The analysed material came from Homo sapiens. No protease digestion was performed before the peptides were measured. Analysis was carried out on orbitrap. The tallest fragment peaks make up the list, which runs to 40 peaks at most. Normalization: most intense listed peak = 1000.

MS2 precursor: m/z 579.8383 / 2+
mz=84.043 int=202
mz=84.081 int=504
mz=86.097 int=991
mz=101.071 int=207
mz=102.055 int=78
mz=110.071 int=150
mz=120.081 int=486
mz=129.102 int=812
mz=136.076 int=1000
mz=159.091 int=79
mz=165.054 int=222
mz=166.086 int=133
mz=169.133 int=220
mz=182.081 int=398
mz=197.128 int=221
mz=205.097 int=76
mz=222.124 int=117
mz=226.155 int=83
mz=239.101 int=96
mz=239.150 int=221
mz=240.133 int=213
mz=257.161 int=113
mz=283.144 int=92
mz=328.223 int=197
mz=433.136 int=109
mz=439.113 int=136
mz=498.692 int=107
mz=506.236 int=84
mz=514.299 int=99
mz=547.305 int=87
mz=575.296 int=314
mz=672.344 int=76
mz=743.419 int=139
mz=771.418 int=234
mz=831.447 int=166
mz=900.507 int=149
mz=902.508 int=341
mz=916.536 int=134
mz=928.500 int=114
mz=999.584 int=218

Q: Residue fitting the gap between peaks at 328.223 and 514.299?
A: The residue matching the gap of 186.076 is tryptophan (W), residue mass 186.079.

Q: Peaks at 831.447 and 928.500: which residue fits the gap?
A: The gap equals 97.053 and corresponds to proline (P), which has a residue mass of 97.053.

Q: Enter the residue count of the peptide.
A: The peptide has 9 residues.

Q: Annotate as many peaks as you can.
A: 84.043 immonium Q-NH3, 84.081 immonium K-NH3, 86.097 immonium L/I, 101.071 immonium Q, 136.076 immonium Y, 159.091 immonium W, 239.150 b2-H2O, 240.133 b2-NH3, 257.161 b2, 328.223 y3, 514.299 y4, 575.296 internal-PKYW, 672.344 internal-PKYWP, 771.418 internal-PKYWPV, 831.447 b6, 900.507 a7, 902.508 y7, 928.500 b7

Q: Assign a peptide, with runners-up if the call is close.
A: KQPKYWPVI [98%]

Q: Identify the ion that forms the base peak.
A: The m/z 136.076 peak is immonium Y, meaning the immonium ion of tyrosine.